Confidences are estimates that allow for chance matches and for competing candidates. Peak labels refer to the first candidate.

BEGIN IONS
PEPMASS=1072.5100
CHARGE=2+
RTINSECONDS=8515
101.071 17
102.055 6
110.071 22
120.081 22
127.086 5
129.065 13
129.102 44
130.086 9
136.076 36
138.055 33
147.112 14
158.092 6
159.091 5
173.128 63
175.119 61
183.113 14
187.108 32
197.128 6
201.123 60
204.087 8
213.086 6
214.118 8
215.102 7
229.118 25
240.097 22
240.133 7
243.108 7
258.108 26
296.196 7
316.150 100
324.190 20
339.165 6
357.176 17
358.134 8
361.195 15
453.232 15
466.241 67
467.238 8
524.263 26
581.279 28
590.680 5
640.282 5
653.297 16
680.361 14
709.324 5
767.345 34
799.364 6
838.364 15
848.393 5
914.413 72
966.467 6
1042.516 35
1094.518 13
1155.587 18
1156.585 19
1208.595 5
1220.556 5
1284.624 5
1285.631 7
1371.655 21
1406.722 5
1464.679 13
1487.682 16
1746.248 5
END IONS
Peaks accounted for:
y1: 175.119
y2: 361.195
y3: 524.263
y4: 653.297
y5: 767.345
y6: 914.413
y7: 1042.516
y8: 1155.587
y9: 1284.624
y10: 1371.655
b2: 201.123
b3: 316.150
y1-NH3: 158.092
y12-NH3 2+: 799.364
b2-H2O: 183.113
b6-NH3: 640.282
a2: 173.128
internal-DV-CO: 187.108
internal-VN: 214.118
internal-DV: 215.102
internal-LD: 229.118
internal-NQ: 243.108
internal-NQD: 358.134
imm Q: 101.071
imm E: 102.055
imm F: 120.081
imm Y: 136.076
imm W: 159.091
y8 M+1: 1156.585
y9 M+1: 1285.631
Sequence: SLDVNQDSELKFNEYWR selected as M+1
How sure: 0.90
PTMs: none
Elemental formula: C95H139N25O32
Theoretical neutral mass: 2142.0018 Da
Intensity explained: 60%
Bonds covered: 12 of 16
Protein's organism: Homo sapiens
Residues the ladder does not order: S1-L2, V4-D7

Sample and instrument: Material from Homo sapiens was analysed. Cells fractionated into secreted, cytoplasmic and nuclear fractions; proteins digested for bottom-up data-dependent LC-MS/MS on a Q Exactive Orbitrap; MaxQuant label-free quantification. Conditions of this sample: material: primary fibroblasts; treatment: untreated control; extract: cytoplasmic fraction; method: LC-MS/MS data-dependent, Q Exactive, label-free. Digestion of the proteins employed trypsin. Fragmented using HCD.